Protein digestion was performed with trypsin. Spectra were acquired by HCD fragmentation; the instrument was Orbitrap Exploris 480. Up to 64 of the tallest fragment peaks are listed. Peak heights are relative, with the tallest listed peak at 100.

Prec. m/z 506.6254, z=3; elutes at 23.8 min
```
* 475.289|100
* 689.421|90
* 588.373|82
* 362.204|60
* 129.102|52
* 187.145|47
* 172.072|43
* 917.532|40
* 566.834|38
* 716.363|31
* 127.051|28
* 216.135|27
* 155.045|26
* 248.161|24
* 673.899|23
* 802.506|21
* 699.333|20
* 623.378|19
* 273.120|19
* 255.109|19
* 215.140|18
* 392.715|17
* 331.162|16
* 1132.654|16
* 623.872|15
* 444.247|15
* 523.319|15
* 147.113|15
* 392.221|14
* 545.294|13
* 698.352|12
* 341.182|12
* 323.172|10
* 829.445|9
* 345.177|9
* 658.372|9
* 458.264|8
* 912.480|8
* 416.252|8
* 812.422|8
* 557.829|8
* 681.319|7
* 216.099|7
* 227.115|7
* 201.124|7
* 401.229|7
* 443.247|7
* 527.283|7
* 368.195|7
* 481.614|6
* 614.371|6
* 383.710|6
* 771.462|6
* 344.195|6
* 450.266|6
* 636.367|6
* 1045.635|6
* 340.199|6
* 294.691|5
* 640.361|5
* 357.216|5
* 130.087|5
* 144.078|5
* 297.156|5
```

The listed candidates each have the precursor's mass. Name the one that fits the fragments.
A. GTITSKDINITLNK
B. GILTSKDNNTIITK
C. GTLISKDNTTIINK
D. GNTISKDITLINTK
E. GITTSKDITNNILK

Choice D, GNTISKDITLINTK. How many b and y ions does each candidate match? 4 for A, 4 for B, 5 for C, 19 for D and 2 for E.

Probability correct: 0.99
Explained peaks: 475.29 = y4 | 689.42 = y6 | 588.37 = y5 | 362.20 = y3 | 129.10 = y1-H2O | 187.15 = int. TI-CO | 172.07 = b2 | 917.53 = y8 | 566.83 = y10(2+) | 716.36 = b7 | 216.14 = int. SK | 155.05 = b2-NH3 | 248.16 = y2 | 673.90 = y12(2+) | 802.51 = y7 | 699.33 = b7-NH3 | 623.38 = y11(2+) | 273.12 = b3 | 255.11 = b3-H2O | 215.14 = int. TI | 331.16 = int. SKD | 1132.65 = y10 | 444.25 = int. ISKD | 523.32 = y9(2+) | 147.11 = y1 | 698.35 = b7-H2O | 829.45 = b8 | 345.18 = y3-NH3 | 458.26 = y4-NH3 | 912.48 = b9-H2O | 812.42 = b8-NH3 | 557.83 = y10-H2O(2+) | 216.10 = int. NT | 201.12 = int. IS | 368.20 = b4-H2O | 614.37 = y11-H2O(2+) | 344.20 = y3-H2O | 450.27 = y8-H2O(2+) | 1045.64 = y9 | 294.69 = y5(2+) | 357.22 = int. KDI | 130.09 = y1-NH3 | 144.08 = a2